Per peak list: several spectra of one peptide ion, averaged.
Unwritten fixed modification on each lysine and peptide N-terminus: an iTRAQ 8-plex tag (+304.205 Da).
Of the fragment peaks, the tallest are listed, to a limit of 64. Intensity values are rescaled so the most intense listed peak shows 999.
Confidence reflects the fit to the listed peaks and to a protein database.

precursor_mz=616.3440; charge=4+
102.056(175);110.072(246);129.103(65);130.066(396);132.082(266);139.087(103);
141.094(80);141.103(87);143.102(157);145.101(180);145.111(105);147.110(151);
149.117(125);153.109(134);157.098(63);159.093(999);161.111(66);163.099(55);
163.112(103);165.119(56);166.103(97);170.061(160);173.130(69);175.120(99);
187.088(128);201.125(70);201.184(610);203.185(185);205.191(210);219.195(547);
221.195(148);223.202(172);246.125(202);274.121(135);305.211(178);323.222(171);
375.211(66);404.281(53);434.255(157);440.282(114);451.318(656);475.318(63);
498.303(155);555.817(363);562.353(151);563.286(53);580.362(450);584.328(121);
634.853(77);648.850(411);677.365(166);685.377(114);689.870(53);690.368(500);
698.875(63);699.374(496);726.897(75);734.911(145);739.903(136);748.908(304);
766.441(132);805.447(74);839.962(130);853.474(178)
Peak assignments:
- y1 +K, 451.32
- y2 +E, 580.36
- y3 +W, 766.44
- y4 +S, 853.47
- b1 +E, 434.26
- b3++ +EK, 498.30
- b4++ +D, 555.82
- b5++ +G, 584.33
- b6++ +E, 648.85
- b7++ +T, 699.37
- b8++ +V, 748.91
- b9++ +I, 805.45
- y2-H2O, 562.35
- y3-NH3++, 375.21
- b7-H2O++, 690.37
- b8-H2O++, 739.90
- b10-H2O++, 839.96
- TV-CO internal, 173.13
- TV internal, 201.13
- SW-CO internal, 246.13
- SW internal, 274.12
- imm. E, 102.06
- imm. W, 159.09
- whole tag, 305.21
Candidate peptides:
1) EEKDGETVISWEK (secure)
Modifications: only the fixed ones
Elemental formula: C88[13C]21H176N25[15N]3O35
Intensity explained: 52%
Backbone bonds with an ion: 11 of 12

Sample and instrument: Sampled organism(s): Escherichia coli. Ions fragmented via HCD.